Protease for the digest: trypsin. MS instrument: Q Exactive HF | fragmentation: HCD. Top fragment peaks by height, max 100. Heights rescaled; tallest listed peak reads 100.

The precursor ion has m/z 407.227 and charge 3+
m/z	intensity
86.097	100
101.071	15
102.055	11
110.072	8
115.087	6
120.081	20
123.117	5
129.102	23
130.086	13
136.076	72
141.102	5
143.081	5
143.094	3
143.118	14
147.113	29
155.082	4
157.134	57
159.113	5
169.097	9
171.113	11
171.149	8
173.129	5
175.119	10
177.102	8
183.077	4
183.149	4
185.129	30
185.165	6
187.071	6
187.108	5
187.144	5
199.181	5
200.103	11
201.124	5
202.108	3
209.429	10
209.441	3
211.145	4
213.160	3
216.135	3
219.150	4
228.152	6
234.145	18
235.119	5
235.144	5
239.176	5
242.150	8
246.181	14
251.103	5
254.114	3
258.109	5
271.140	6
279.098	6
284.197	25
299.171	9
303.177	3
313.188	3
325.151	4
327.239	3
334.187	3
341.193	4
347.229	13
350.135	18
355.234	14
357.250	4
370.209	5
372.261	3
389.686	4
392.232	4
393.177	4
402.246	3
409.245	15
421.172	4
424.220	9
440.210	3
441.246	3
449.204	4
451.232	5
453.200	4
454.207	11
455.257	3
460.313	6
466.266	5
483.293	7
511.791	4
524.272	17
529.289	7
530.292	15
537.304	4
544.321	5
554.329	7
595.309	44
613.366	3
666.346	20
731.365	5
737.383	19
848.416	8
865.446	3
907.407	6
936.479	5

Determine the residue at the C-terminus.
K (lysine).

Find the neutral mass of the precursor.
The expression (m/z − 1.00728) × 3 evaluates to 1218.659 Da.

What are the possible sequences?
ALVAQAAADYVK
P(correct): 0.99
Alternative assignments: nothing close

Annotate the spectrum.
147.113,y1
246.181,y2
409.245,y3
524.272,y4
595.309,y5
666.346,y6
737.383,y7
865.446,y8
936.479,y9
185.129,b2
284.197,b3
355.234,b4
483.293,b5
554.329,b6
129.102,y1-H2O
130.086,y1-NH3
848.416,y8-NH3
424.220,y8-H2O(2+)
466.266,b5-NH3
537.304,b6-NH3
157.134,a2
327.239,a4
115.087,int. AA-CO
143.081,int. AA
143.118,int. VA-CO
171.113,int. VA
185.165,int. LV-CO
187.071,int. AD
200.103,int. AQ
213.160,int. LV
251.103,int. DY-CO
258.109,int. AAD
271.140,int. AQA
279.098,int. DY
299.171,int. VAQ
350.135,int. ADY
370.209,int. VAQA
421.172,int. AADY
449.204,int. ADYV
86.097,imm L/I
101.071,imm Q
136.076,imm Y